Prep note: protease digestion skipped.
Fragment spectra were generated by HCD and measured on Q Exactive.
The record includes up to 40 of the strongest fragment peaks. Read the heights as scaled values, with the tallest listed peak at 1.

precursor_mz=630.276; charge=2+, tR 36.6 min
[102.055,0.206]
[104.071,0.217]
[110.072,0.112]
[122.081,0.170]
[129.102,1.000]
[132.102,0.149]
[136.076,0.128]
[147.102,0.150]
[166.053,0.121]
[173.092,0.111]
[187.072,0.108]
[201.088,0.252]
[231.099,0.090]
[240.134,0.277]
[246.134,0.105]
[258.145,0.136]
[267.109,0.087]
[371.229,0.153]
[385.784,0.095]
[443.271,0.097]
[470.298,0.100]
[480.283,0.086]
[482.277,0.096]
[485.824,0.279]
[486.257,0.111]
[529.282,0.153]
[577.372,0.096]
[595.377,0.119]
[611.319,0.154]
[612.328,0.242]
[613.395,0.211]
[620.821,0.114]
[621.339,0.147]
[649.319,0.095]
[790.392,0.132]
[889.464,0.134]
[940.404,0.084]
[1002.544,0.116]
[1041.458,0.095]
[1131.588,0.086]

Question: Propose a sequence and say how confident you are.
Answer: KELDYGSM[Oxidation]TEA, confident, 99%

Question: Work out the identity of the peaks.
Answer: imm. E (102.055); imm. Y (136.076); y(2)-18 (201.088); b(2)-18 (240.134); b(2) (258.145); b(3) (371.229); b(4) (486.257); b(5) (649.319); b(8) (940.404); b(9) (1041.458)
Another precursor seems to contribute: KEIVTDKQDAL, charge 2, m/z 630.34; its peaks: y(1) (132.102); b(4) (470.298); y(7) (790.392); y(8) (889.464); y(9) (1002.544); y(10) (1131.588)